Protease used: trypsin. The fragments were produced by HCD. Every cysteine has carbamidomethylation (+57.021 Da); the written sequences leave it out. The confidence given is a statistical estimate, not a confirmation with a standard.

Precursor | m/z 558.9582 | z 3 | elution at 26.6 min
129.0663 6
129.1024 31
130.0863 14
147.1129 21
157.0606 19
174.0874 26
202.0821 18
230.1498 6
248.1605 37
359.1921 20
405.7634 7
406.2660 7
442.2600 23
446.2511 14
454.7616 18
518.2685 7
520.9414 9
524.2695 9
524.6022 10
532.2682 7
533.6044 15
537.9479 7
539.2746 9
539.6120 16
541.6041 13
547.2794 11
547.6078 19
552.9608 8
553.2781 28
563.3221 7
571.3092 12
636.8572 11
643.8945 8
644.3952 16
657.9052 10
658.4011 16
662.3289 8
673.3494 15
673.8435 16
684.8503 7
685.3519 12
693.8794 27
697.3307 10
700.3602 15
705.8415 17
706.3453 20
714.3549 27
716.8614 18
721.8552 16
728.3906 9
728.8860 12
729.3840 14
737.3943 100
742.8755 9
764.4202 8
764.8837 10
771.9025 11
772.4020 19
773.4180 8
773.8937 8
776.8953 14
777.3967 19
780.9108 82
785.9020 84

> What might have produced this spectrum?
NSSNFIERRPPETK - 0.99

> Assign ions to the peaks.
129.1024 (y1-18), 130.0863 (y1-17), 147.1129 (y1), 174.0874 (a2), 202.0821 (b2), 230.1498 (y2-18), 248.1605 (y2), 359.1921 (y3-18), 442.2600 (y7^2), 520.9414 (y13^3), 553.2781 (prec-17^3), 563.3221 (y9^2), 571.3092 (y5), 636.8572 (y10^2), 693.8794 (y11^2), 705.8415 (b12-17^2), 706.3453 (b12-17^2 M+1), 714.3549 (b12^2), 728.3906 (y12-18^2), 728.8860 (y12-17^2), 729.3840 (y12-17^2 M+1), 737.3943 (y12^2), 764.8837 (b13^2), 771.9025 (y13-18^2), 772.4020 (y13-17^2), 780.9108 (y13^2)